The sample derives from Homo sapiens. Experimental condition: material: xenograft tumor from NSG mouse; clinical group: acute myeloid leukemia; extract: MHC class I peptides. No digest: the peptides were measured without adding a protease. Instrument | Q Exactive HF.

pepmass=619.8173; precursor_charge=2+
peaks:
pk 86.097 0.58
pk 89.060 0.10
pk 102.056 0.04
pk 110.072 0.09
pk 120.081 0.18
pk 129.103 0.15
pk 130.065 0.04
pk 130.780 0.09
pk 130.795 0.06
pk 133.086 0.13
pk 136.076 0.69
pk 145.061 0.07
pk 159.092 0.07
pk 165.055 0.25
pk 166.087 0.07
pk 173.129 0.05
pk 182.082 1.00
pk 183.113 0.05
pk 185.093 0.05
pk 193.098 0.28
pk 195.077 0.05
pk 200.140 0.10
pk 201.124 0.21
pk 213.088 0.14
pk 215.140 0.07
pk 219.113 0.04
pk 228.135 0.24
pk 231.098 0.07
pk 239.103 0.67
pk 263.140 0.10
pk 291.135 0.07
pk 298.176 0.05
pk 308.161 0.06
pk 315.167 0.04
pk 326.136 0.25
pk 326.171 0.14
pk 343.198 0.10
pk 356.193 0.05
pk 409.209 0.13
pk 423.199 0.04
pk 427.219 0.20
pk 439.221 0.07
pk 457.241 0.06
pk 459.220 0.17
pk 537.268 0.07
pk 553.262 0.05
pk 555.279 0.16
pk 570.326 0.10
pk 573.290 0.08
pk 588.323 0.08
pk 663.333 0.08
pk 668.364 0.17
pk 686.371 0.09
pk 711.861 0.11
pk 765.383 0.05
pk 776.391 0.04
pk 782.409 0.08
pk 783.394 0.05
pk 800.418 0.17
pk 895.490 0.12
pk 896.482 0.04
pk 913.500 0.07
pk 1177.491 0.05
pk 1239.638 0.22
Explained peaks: [(182.082, "y1"), (239.103, "y2"), (326.136, "y3"), (439.221, "y4"), (553.262, "y5"), (231.098, "b2"), (573.290, "b5"), (686.371, "b6"), (800.418, "b7"), (913.500, "b8"), (776.391, "y7-H2O"), (213.088, "b2-H2O"), (326.171, "b3-H2O"), (427.219, "b4-H2O"), (555.279, "b5-H2O"), (668.364, "b6-H2O"), (782.409, "b7-H2O"), (783.394, "b7-NH3"), (895.490, "b8-H2O"), (896.482, "b8-NH3"), (102.056, "a1"), (145.061, "internal-SG"), (173.129, "internal-LS-CO"), (183.113, "internal-LS-H2O"), (200.140, "internal-LN-CO"), (201.124, "internal-LS"), (215.140, "internal-TI"), (228.135, "internal-LN"), (315.167, "internal-NLS"), (343.198, "internal-ITQ"), (356.193, "internal-QLN"), (457.241, "internal-TQLN"), (86.097, "immonium L/I"), (136.076, "immonium Y")]
Top candidate: ETITQLNLSGY
Match confidence: 0.99
Mods: none; Mass error: +0.8 ppm; Matched intensity: 66%; Cleavages seen: 7 of 10; Protein's organism: Homo sapiens; Order taken from the database: E1-T2, I3-Q5